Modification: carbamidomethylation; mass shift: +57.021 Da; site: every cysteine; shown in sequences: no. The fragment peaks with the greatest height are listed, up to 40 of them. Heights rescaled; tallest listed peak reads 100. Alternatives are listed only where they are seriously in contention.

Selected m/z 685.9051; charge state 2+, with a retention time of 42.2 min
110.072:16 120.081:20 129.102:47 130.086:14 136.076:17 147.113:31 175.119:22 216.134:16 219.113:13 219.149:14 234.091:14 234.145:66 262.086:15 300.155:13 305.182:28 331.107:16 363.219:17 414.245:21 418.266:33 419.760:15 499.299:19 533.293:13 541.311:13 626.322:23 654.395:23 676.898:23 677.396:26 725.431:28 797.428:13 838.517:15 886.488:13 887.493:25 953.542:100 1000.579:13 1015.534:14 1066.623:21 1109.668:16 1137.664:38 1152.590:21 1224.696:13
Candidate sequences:
1. REVGVIAIDLASK (very strong, 99%)
Theoretical neutral mass: 1369.7929 Da; Mass error: +2.0 ppm; Explained intensity: 66%; Bonds covered: 8 of 12; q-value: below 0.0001; From protein: ATP synthase subunit b (atpF, Q0RDB0); Residues: 144-156; Neutral mass: 1369.796 Da; Order not shown by the fragments: R1-V5
Peak identities:
mz,ion
129.10,y1-H2O
130.09,y1-NH3
147.11,y1
216.13,y2-H2O
234.15,y2
300.16,internal AID
305.18,y3
363.22,b7^2
418.27,y4
419.76,b8^2
533.29,y5
541.31,b5
654.40,b6
676.90,precursor-H2O^2
677.40,precursor-NH3^2
725.43,b7
838.52,b8
953.54,b9
1066.62,b10
1109.67,a11
1137.66,b11
1224.70,b12

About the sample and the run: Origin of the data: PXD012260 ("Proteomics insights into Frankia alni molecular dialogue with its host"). The sample comes from Frankia alni ACN14a. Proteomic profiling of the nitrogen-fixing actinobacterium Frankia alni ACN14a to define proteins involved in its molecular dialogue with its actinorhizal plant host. Digestion was done with trypsin. Measured on Q Exactive.